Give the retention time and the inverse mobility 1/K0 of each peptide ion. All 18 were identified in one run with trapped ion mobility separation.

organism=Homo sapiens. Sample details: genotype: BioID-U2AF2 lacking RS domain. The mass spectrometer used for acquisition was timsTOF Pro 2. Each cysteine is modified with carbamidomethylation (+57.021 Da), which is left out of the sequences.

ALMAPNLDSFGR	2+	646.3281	71.3	0.957
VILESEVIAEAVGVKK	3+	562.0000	75.3	0.885
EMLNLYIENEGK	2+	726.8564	68.4	1.018
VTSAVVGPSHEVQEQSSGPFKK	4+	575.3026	43.3	0.913
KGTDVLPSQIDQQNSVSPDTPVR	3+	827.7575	58.9	0.969
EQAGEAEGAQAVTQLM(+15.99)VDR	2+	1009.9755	58.6	1.175
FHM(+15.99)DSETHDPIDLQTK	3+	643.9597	43.4	0.867
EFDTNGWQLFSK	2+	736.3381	81.3	1.000
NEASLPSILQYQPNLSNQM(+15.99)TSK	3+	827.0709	79.4	0.960
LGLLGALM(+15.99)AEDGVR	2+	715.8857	80.9	1.002
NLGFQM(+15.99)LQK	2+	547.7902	52.2	0.891
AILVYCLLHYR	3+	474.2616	79.0	0.818
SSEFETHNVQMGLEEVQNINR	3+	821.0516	69.1	1.030
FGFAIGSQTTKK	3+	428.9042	49.0	0.795
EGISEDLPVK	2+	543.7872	56.2	0.864
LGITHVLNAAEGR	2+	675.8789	56.0	1.029
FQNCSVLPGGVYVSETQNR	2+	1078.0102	66.5	1.210
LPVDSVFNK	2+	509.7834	58.7	0.870